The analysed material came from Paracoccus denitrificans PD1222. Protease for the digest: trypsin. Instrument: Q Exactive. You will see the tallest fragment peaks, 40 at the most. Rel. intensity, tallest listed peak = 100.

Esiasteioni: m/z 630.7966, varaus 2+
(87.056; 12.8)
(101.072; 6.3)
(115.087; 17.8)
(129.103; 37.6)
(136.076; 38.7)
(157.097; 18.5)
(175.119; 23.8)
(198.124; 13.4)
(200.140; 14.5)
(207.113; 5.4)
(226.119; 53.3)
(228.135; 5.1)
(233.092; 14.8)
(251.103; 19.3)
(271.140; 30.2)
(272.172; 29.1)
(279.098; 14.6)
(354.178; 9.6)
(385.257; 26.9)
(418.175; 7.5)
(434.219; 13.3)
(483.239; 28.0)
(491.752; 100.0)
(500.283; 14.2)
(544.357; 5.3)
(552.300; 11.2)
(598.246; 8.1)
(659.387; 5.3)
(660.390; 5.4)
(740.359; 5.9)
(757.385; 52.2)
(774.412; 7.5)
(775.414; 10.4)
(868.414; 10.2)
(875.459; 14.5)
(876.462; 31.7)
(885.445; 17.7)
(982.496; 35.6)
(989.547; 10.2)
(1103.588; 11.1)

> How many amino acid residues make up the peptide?
10 amino acid residues.

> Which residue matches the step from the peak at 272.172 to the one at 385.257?
Difference 113.085, in line with leucine or isoleucine (L/I) (residue mass 113.084).

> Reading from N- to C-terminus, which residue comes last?
R, that is, arginine.

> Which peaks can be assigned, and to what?
175.119 (y_1 +R) | 272.172 (y_2 +P) | 385.257 (y_3 +L) | 500.283 (y_4 +D) | 757.385 (y_6 +QE) | 885.445 (y_7 +Q) | 982.496 (y_8 +P) | 491.752 (y_8++) | 279.098 (b_2 +YD) | 740.359 (y_6-NH3) | 868.414 (y_7-NH3) | 434.219 (y_7-H2O++) | 483.239 (y_8-NH3++) | 251.103 (a_2) | 198.124 (PQ-CO internal) | 226.119 (PQ internal) | 354.178 (PQQ internal) | 598.246 (PQQED internal) | 101.072 (Q immonium) | 136.076 (Y immonium)

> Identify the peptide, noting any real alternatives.
YDPQQEDLPR [very strong, 99%]
Probably mixed in: GVNLTDDQLKR [z=2] - 157.097 (b_2) | 271.140 (b_3) | 544.357 (y_4) | 659.387 (y_5) | 774.412 (y_6) | 875.459 (y_7)